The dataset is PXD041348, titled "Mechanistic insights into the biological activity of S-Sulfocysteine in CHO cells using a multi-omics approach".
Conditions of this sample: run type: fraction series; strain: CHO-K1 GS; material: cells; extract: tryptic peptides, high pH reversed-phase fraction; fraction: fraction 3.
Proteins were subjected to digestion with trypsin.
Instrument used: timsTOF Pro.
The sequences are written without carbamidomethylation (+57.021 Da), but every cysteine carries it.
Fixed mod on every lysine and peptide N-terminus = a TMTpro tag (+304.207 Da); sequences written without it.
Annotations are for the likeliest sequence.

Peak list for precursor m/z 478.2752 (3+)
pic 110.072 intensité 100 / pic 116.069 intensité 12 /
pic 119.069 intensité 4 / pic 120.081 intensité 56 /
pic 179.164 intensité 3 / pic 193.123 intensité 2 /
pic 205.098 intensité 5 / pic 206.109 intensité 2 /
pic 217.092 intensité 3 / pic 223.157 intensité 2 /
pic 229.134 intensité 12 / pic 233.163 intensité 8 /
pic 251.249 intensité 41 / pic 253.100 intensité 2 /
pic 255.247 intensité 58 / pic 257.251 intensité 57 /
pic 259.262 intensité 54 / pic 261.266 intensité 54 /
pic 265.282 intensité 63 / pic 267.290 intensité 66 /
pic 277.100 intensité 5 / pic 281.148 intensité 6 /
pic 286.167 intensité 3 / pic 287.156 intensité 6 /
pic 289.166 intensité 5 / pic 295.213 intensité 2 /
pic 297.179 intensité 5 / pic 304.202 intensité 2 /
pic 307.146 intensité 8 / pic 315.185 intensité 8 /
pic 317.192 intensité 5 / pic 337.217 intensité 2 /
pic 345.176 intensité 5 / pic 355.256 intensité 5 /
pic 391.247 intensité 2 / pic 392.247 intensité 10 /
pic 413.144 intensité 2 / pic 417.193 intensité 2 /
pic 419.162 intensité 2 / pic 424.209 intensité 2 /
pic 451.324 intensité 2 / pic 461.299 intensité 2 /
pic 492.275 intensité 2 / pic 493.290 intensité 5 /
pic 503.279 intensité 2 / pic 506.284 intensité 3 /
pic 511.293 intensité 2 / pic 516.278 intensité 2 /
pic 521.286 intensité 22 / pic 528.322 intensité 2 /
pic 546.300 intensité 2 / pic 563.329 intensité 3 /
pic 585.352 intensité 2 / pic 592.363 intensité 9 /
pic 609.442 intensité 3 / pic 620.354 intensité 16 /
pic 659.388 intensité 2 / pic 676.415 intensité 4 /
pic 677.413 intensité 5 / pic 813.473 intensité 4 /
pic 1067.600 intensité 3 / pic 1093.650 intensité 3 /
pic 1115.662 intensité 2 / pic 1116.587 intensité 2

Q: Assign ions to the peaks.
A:
563.329,y4
676.415,y5
813.473,y6
392.247,b1
521.286,b2
620.354,b3
546.300,y4-NH3
659.388,y5-NH3
503.279,b2-H2O
493.290,a2
592.363,a3
110.072,H immonium
120.081,F immonium

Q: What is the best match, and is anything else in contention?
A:
#1 SEVHLFLQR (0.90)